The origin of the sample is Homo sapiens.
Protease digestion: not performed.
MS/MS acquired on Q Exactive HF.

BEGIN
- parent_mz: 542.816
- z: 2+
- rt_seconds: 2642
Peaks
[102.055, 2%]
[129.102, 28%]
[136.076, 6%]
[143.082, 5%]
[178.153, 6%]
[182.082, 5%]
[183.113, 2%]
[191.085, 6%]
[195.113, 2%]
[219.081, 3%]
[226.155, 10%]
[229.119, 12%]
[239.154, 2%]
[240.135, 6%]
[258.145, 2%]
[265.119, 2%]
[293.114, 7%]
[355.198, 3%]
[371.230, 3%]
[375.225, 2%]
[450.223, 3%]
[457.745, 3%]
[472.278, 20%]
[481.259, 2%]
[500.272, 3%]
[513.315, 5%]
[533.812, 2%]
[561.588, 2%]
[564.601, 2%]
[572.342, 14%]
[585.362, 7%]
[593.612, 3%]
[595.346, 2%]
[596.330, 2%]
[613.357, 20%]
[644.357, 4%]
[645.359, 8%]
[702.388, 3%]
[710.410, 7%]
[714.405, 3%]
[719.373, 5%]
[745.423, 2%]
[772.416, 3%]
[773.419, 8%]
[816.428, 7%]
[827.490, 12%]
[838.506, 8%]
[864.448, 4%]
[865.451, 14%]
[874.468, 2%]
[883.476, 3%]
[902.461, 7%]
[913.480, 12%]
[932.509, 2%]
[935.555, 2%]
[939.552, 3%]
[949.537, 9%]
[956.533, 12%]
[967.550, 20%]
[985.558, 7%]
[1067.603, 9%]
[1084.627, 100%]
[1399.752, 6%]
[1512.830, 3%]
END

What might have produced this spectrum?
1. KEIELPKEV (very high)

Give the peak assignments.
* 102.055 = immonium E
* 229.119 = y2-H2O
* 240.135 = b2-H2O
* 258.145 = b2
* 355.198 = internal PKE
* 371.230 = b3
* 375.225 = y3
* 472.278 = y4
* 500.272 = b4
* 533.812 = prec-H2O++
* 585.362 = y5
* 595.346 = b5-H2O
* 596.330 = b5-NH3
* 613.357 = b5
* 710.410 = b6
* 714.405 = y6
* 827.490 = y7
* 838.506 = b7
* 939.552 = a8
* 949.537 = b8-H2O
* 956.533 = y8
* 967.550 = b8
* 1084.627 = prec

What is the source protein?
G-rich sequence factor 1 (GRSF1, Q12849), residues 376 to 384.

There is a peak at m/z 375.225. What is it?
The ion y3 accounts for m/z 375.225: the last 3 residues (KEV), charge 1+.

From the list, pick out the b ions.
b2, b3, b4, b5, b6, b7 and b8.

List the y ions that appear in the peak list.
y3, y4, y5, y6, y7 and y8.